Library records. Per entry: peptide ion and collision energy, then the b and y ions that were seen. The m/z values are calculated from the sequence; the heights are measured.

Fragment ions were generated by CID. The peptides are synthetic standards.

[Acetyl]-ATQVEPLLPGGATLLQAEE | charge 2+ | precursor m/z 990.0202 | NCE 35
343.161,5 = b3
348.140,1 = y3
442.230,17 = b4
476.199,3 = y4
571.272,24 = b5
589.283,4 = y5
668.325,3 = b6
702.367,1 = y6
781.409,23 = b7
803.415,3 = y7
894.493,45 = b8
1085.547,100 = y11
1176.626,2 = b12
1198.631,11 = y12
1390.758,5 = b14
1408.768,22 = y14
1503.842,4 = b15
1537.811,7 = y15
1631.900,2 = b16
1702.937,3 = b17

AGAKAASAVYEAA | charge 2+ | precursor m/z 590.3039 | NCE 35
290.135,4 = y3
328.198,2 = b4
364.208,15 = b9²⁺
399.235,2 = b5
445.740,13 = b10²⁺
453.198,22 = y4
470.272,13 = b6
490.756,6 = y10²⁺
510.261,100 = b11²⁺
526.275,2 = y11²⁺
545.780,98 = b12²⁺
552.266,7 = y5
554.785,2 = y12²⁺
557.304,5 = b7
623.304,2 = y6
628.341,12 = b8
710.336,4 = y7
727.410,60 = b9
852.410,1 = y9
890.473,19 = b10
1019.516,22 = b11

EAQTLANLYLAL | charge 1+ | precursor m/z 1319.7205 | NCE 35
614.314,1 = b6
706.413,1 = y6
728.357,2 = b7
841.441,13 = b8
890.535,3 = y8
1004.505,21 = b9
1117.589,39 = b10
1119.641,2 = y10
1188.626,100 = b11
1190.678,2 = y11

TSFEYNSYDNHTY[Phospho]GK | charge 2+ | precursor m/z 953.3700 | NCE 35
336.155,1 = b3
447.164,30 = y3
457.674,9 = y7²⁺
465.198,17 = b4
539.206,7 = y8²⁺
548.212,42 = y4
582.721,7 = y9²⁺
628.261,8 = b5
639.743,2 = y10²⁺
679.768,6 = b11²⁺
685.271,34 = y5
721.275,15 = y11²⁺
730.292,4 = b12²⁺
742.304,18 = b6
785.796,13 = y12²⁺
799.313,75 = y6
829.336,3 = b7
851.807,10 = b13²⁺
859.330,100 = y13²⁺
880.317,31 = b14²⁺
914.340,65 = y7
992.400,26 = b8
1077.404,42 = y8
1107.427,30 = b9
1164.436,97 = y9
1221.469,9 = b10
1278.479,82 = y10
1358.528,32 = b11
1441.542,39 = y11
1459.576,32 = b12
1570.585,4 = y12
1702.606,24 = b13
1759.627,3 = b14

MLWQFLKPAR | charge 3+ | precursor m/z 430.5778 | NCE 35
172.108,4 = y3²⁺
245.132,7 = b2
343.209,3 = y3
523.301,100 = y8²⁺
579.843,36 = y9²⁺

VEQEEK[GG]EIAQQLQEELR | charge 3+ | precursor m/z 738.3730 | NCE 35
229.118,7 = b2
288.203,14 = y2
337.677,2 = y5²⁺
357.177,9 = b3
394.219,4 = y6²⁺
417.246,19 = y3
429.204,4 = b6²⁺
458.248,9 = y7²⁺
486.219,11 = b4
493.725,5 = b7²⁺
522.278,24 = y8²⁺
546.288,46 = y4
550.267,9 = b8²⁺
557.796,34 = y9²⁺
585.786,18 = b9²⁺
614.338,19 = y10²⁺
615.262,22 = b5
649.815,24 = b10²⁺
674.347,100 = y5
678.859,15 = y11²⁺
713.844,44 = b11²⁺
770.386,54 = b12²⁺
787.431,64 = y6
799.928,30 = y12²⁺
834.415,29 = b13²⁺
857.400,18 = b6
864.450,21 = y13²⁺
898.937,23 = b14²⁺
915.489,45 = y7
928.971,54 = y14²⁺
963.458,28 = b15²⁺
986.443,19 = b7
993.000,84 = y15²⁺
1020.000,15 = b16²⁺
1043.548,26 = y8
1057.522,12 = y16²⁺
1099.527,30 = b8
1114.585,14 = y9
1170.564,26 = b9
1227.669,3 = y10
1298.622,8 = b10
1426.681,2 = b11
1539.765,2 = b12

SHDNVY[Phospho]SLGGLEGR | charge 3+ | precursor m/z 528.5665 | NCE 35
175.119,12 = y1
225.098,5 = b2
227.588,4 = b4²⁺
232.140,13 = y2
237.637,2 = y4²⁺
294.659,10 = y6²⁺
340.125,2 = b3
351.201,6 = y7²⁺
361.183,25 = y3
394.717,8 = y8²⁺
398.637,11 = b6²⁺
442.153,17 = b7²⁺
454.168,3 = b4
474.267,12 = y4
498.695,55 = b8²⁺
516.232,21 = y9²⁺
553.237,4 = b5
555.716,12 = b10²⁺
565.766,1 = y10²⁺
588.310,100 = y6
612.258,30 = b11²⁺
676.780,24 = b12²⁺
680.301,2 = y12²⁺
701.394,6 = y7
705.290,4 = b13²⁺
788.426,5 = y8
796.266,7 = b6
883.298,14 = b7
996.382,4 = b8
1110.425,2 = b10

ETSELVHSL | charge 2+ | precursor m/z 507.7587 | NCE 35
219.134,8 = y2
228.134,2 = y4²⁺
231.098,5 = b2
356.193,95 = y3
392.714,34 = y7²⁺
398.695,2 = b7²⁺
442.211,11 = b8²⁺
443.237,13 = y8²⁺
447.172,4 = b4
455.261,92 = y4
560.256,4 = b5
568.345,100 = y5
659.325,6 = b6
697.388,9 = y6
784.420,21 = y7
796.384,6 = b7
883.416,4 = b8

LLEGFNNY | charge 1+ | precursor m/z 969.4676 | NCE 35
296.124,2 = y2
356.218,3 = b3
410.167,8 = y3
413.239,2 = b4
557.235,8 = y4
560.308,20 = b5
614.257,21 = y5
674.351,33 = b6
743.299,87 = y6
788.394,100 = b7
856.384,3 = y7

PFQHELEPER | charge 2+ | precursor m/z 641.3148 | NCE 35
245.128,14 = b2
304.162,1 = y2
373.187,31 = b3
376.690,1 = b6²⁺
401.214,97 = y3
441.211,6 = b7²⁺
455.225,14 = y7²⁺
510.246,87 = b4
519.254,10 = y8²⁺
530.257,39 = y4
554.259,3 = b9²⁺
592.788,43 = y9²⁺
752.373,27 = b6
772.384,56 = y6
881.415,71 = b7
909.442,100 = y7
1037.501,30 = y8
1107.510,12 = b9
1184.569,2 = y9

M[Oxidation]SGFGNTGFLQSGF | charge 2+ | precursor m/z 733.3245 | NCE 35
223.108,7 = y2
235.075,4 = b2
292.096,5 = b3
310.140,42 = y3
438.198,51 = y4
439.165,22 = b4
496.186,5 = b5
551.282,76 = y5
610.229,29 = b6
698.351,25 = y6
711.277,39 = b7
755.372,31 = y7
768.298,17 = b8
856.420,42 = y8
915.367,60 = b9
970.463,6 = y9
1027.484,25 = y10
1028.451,82 = b10
1156.509,100 = b11
1174.553,4 = y11
1243.541,25 = b12
1300.563,12 = b13

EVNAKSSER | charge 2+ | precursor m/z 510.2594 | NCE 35
175.119,17 = y1
304.162,33 = y2
391.194,17 = y3
396.204,100 = y7²⁺
414.198,33 = b4
445.738,83 = y8²⁺
478.226,100 = y4
606.321,67 = y5
629.325,17 = b6
677.358,50 = y6
791.401,33 = y7